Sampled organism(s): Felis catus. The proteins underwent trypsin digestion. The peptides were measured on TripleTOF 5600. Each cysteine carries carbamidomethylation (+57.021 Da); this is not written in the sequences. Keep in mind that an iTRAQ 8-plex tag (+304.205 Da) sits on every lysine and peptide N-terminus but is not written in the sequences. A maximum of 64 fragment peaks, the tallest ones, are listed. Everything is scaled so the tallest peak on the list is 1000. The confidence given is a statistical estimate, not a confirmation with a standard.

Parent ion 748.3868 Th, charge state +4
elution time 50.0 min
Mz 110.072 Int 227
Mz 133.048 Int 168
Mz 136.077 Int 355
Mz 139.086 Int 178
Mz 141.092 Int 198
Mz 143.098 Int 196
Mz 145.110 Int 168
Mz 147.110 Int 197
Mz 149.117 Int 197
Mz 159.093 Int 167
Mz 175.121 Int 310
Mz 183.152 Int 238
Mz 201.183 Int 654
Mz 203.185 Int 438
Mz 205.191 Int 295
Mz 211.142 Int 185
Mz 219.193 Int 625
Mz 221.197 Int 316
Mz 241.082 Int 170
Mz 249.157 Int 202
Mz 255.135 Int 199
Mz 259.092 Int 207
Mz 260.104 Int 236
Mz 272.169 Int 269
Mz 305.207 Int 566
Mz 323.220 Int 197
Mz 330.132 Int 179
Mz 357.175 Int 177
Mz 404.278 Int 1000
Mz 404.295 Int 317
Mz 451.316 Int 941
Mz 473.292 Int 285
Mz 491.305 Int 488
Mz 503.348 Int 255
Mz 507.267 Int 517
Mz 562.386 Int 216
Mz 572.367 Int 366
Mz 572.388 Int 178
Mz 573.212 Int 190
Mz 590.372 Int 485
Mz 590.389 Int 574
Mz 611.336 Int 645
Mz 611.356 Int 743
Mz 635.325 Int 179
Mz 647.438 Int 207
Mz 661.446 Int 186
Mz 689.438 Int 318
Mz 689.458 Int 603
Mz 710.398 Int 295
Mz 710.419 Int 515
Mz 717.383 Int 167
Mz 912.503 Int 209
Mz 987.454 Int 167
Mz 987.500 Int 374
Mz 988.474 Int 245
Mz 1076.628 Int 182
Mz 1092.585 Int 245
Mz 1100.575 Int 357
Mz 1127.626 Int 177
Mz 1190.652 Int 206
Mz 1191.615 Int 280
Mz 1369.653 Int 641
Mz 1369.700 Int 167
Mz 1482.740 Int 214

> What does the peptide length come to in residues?
A total of 20 residues.

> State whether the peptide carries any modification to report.
The answer is no.

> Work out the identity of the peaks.
451.316 y1 +K | 611.356 y2 +C | 710.419 y3 +V | 404.278 b1 +V | 491.305 b2 +S | 590.389 b3 +V | 689.458 b4 +V | 1092.585 b7 +CQD | 1369.653 b9 +NY | 1482.740 b10 +I | 572.367 b3-18 | 562.386 a3 | 357.175 int. IQD | 136.077 imm(Y)

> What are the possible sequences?
VSVVCQDNYIIQDAEEIVCK, secure, 99%